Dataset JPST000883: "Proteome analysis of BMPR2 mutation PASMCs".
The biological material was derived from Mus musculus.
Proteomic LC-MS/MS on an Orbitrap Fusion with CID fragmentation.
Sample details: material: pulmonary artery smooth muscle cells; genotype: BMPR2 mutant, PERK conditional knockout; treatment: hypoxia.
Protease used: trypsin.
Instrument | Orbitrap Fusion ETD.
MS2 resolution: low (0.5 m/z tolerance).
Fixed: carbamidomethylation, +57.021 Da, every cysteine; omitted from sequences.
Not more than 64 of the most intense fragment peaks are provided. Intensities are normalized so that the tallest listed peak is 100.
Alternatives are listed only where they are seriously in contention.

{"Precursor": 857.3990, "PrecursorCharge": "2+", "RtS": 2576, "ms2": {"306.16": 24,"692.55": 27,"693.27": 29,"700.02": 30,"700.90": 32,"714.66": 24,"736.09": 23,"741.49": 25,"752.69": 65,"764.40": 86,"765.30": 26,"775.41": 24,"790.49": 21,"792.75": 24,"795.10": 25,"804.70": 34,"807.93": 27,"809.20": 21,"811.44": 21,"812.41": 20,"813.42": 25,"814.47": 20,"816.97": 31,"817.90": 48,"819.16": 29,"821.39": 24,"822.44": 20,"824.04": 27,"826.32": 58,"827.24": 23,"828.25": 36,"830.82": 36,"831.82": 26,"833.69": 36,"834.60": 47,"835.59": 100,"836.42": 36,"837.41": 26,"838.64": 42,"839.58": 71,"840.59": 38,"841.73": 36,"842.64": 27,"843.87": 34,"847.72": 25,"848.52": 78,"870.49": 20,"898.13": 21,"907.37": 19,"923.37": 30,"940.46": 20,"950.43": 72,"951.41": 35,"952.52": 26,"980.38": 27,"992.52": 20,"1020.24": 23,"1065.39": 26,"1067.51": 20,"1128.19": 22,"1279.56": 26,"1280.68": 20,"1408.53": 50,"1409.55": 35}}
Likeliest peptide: VTERYDVTWEEMR (99%)
Elemental formula: C74H112N20O25S
Monoisotopic mass: 1712.7828 Da
Error: +0.4 ppm
Explained intensity: 24%
Bond coverage: 5 of 12
From protein: ER membrane protein complex subunit 2 (Emc2, Q9CRD2)
Position in protein: 4-16
Organism: Mus musculus
Measured neutral mass: 1712.783 Da
Order taken from the database: T2-Y5, V7-E10, M12-R13
Labelled peaks: y_2 at 306.16, b_6 at 764.40, b_6 isotope at 765.30, y_12^2 at 807.93, p-18^2 at 848.52, y_7 at 950.43, y_7 isotope at 951.41, y_8 at 1065.39, b_10 at 1279.56, b_10 isotope at 1280.68, b_11 at 1408.53, b_11 isotope at 1409.55